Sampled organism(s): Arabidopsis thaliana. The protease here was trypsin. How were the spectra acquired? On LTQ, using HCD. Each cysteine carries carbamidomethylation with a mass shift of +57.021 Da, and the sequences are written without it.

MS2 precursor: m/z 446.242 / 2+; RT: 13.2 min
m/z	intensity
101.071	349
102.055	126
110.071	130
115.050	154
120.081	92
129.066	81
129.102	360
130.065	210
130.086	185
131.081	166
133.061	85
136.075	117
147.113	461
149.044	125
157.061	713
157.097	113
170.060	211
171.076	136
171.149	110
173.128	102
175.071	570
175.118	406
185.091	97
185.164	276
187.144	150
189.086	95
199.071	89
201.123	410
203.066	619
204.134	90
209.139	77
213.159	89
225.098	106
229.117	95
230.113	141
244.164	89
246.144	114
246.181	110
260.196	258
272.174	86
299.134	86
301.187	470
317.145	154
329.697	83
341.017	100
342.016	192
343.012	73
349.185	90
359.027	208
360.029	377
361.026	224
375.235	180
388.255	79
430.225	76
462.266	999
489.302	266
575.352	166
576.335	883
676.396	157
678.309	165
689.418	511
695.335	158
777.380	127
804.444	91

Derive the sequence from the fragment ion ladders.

A neutral mass of 890.469 Da follows from the precursor at m/z 446.242 with charge 2+.

The y series goes from the C-terminus, and its starting value is water plus a proton (19.018):
y1 147.113: +128.095 = K
y2 260.196: +113.083 = L/I
y3 388.255: +128.059 = Q
y4 489.302: +101.047 = T
y5 576.335: +87.033 = S
y6 689.418: +113.083 = L/I
y7 804.444: +115.026 = D
From the last y ion to the intact peptide (MH+): 87.03 = S

The peptide matched here is SDLSTQLK; its mass is calculated as 890.471 Da. The masses do not tell L from I, so that choice is not read from the ladders.

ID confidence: near certain, 99%
Identified fragments:
mz,ion
101.07,Q immonium
129.10,y1-H2O+
130.09,y1-NH3+
147.11,y1+
175.07,a2+
203.07,b2+
260.20,y2+
299.13,int STQ-H2O
317.15,int STQ
388.26,y3+
430.23,int LSTQ
489.30,y4+
576.34,y5+
689.42,y6+
804.44,y7+